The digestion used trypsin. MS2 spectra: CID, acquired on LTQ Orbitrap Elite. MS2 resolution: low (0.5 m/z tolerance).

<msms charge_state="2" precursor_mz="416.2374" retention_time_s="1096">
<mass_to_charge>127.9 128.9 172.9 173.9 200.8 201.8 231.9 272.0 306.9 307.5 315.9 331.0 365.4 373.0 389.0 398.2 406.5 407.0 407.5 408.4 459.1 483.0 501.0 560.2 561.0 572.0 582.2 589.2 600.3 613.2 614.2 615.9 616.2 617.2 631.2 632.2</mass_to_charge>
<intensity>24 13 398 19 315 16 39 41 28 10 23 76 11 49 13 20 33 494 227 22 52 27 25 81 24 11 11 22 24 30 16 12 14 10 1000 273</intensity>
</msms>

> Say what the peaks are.
mz,ion
231.9,y2
331.0,y3
459.1,y4
560.2,y5
631.2,y6
315.9,y6^2
200.8,b2
272.0,b3
373.0,b4
501.0,b5
600.3,b6
613.2,y6-H2O
483.0,b5-H2O
172.9,a2
407.0,p-H2O^2
561.0,y5 13C
632.2,y6 13C

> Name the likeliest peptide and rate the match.
* TVATQVGR - 99%

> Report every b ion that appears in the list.
b2, b3, b4, b5 and b6.